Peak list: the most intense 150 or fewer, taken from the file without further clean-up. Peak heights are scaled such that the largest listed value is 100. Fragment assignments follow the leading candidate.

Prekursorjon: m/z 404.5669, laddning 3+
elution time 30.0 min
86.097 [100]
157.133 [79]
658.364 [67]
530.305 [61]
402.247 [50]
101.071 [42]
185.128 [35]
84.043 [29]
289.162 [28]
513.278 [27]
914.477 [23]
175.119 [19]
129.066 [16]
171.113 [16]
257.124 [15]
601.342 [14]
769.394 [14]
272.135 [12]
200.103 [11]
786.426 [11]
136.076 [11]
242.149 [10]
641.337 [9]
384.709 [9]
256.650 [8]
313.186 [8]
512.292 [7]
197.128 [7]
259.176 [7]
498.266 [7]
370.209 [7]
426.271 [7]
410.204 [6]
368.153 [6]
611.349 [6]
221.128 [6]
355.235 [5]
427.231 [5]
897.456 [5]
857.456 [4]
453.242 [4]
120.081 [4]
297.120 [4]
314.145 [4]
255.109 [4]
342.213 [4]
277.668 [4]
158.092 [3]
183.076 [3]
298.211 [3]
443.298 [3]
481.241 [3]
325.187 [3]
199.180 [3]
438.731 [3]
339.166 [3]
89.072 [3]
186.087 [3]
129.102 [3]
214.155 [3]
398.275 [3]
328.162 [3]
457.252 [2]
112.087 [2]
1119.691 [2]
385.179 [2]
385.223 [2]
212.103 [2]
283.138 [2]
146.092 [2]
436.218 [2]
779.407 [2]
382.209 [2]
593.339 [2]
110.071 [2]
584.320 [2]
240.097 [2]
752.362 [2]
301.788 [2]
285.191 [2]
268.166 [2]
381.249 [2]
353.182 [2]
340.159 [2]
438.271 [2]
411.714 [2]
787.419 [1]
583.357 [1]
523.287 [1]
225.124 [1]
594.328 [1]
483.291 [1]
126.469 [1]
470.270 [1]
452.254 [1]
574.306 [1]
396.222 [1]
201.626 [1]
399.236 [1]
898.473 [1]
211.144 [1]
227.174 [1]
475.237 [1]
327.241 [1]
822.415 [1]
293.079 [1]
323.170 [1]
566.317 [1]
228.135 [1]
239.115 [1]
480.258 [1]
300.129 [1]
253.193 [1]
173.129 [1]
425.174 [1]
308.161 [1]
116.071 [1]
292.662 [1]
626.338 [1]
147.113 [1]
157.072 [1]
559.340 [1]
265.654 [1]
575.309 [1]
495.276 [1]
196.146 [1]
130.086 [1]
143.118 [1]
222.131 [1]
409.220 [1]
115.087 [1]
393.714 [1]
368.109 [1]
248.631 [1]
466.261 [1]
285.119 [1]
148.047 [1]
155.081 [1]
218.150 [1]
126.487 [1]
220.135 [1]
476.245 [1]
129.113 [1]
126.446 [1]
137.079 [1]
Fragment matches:
y1+ +R: 175.119
y2+ +N: 289.162
y3+ +I: 402.247
y3++: 201.626
y4+ +Q: 530.305
y4++: 265.654
y5+ +A: 601.342
y6+ +G: 658.364
y7+ +Q: 786.426
y7++: 393.714
y8+ +A: 857.456
y9+ +G: 914.477
b2+ +AL: 185.128
b3+ +I: 298.211
b4+ +G: 355.235
b5+ +A: 426.271
b7+ +QG: 611.349
y1-NH3+: 158.092
y2-NH3+: 272.135
y3-NH3+: 385.223
y4-H2O+: 512.292
y4-NH3+: 513.278
y5-NH3+: 584.320
y5-NH3++: 292.662
y6-NH3+: 641.337
y7-NH3+: 769.394
y9-NH3+: 897.456
b7-H2O+: 593.339
b7-NH3+: 594.328
a2+: 157.133
a4+: 327.241
a5+: 398.275
a7+: 583.357
GA internal: 129.066
IG-CO internal: 143.118
IG internal: 171.113
QG internal: 186.087
LI-CO internal: 199.180
AQ internal: 200.103
QI-CO internal: 214.155
LI internal: 227.174
IN internal: 228.135
QI internal: 242.149
GAQ internal: 257.124
AQI internal: 313.186
GAQG internal: 314.145
AQGA internal: 328.162
IGAQ internal: 370.209
QGAQ internal: 385.179
AQIN internal: 427.231
Imm-Q-NH3: 84.043
Imm-L/I: 86.097
Imm-Q: 101.071
Imm-R-NH3: 112.087
Imm-R: 129.113
Ranking:
- ALIGAQGAQINR | 0.99
Modified residues: none; Molecular formula: C51H90N18O16; Explained intensity: 80%; Bonds covered: 10 of 11; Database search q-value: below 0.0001; Source protein: K Homology domain-containing protein (SMACR_06322, A0A8S9A2Y0); Position in protein: 786-797; Taxon: Sordaria macrospora; Measured neutral mass: 1210.679 Da

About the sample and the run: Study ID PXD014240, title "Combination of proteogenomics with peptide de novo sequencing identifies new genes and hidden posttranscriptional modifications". Species: Sordaria macrospora. The sample: strain: R19027 (wild type); genotype: wild type; genome: PRJNA391581; material: mycelium; time: 7 days; medium: BMM liquid medium; method: trypsin digestion, pH 8. Protein cleavage by trypsin.